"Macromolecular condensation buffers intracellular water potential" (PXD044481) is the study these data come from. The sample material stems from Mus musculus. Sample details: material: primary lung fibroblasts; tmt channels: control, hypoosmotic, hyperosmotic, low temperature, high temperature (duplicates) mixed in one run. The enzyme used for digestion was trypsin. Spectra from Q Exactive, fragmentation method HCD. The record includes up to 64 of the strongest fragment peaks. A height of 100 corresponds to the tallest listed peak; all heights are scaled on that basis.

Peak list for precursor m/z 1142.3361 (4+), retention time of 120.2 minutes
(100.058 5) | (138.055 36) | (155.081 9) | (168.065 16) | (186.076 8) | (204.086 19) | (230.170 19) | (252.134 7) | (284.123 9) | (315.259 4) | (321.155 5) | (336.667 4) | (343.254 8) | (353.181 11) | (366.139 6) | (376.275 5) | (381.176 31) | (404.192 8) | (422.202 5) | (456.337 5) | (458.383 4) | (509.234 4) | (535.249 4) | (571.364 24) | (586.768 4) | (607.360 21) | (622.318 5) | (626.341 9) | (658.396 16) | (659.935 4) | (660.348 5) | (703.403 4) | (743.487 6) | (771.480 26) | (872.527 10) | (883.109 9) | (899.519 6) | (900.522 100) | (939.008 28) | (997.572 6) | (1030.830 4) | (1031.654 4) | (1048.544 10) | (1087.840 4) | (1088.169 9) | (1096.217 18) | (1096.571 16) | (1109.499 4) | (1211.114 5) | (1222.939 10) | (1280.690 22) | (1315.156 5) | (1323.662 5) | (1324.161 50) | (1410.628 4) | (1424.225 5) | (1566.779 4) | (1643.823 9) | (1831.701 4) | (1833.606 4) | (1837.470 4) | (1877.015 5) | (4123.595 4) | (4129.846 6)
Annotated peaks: y1 +K(+229.16) (376.275) | y4 +SSG (607.360) | y9 (1048.544) | y10^2 +K(+229.16) (703.403) | y14 (1877.015) | y14^2 (939.008) | y14^3 (626.341) | y17^2 +TVD (1096.571) | y19^2 +ND (1211.114) | y21^2 +PE (1324.161) | y21^3 (883.109) | y23^2 +SI (1424.225) | y26^2 +PST (1566.779) | y28^2 +PG (1643.823) | y28^3 (1096.217) | y32^3 (1222.939) | b1 +(+229.16)-L (343.254) | b2 +L (456.337) | b3 +D (571.364) | b4 +S (658.396) | b5 +L (771.480) | b6 +E (900.522) | b7 +P (997.572) | b10 +PGE (1280.690) | y5-17^2 (353.181) | y21-18^2 (1315.156) | a1 (315.259) | a5 (743.487) | a6 (872.527) | int. PG (155.081) | int. PPG (252.134) | int. PGE (284.123) | int. EPPG (381.176) | int. PPGEPG (535.249) | whole tag (230.170)
Peptide call: (+229.16)-LLDSLEPPGEPGPSTSIPENDTVDGREEK(+229.16)PAASDSSGK(+229.16) 90%
Modified residues: a TMT 6/10/11-plex tag on the N-terminus, a TMT 6/10/11-plex tag on K29 and a TMT 6/10/11-plex tag on K38
Calculated mass: 4565.3229 Da
Share of listed intensity explained: 73%
Bond coverage: 18 of 37
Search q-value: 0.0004
Taxon: Mus musculus
Order taken from the database: P8-E10, P11-G12, P13-T15, S16-I17, P18-E19, N20-D21, T22-D24, G25-E28, P30-D34, S35-G37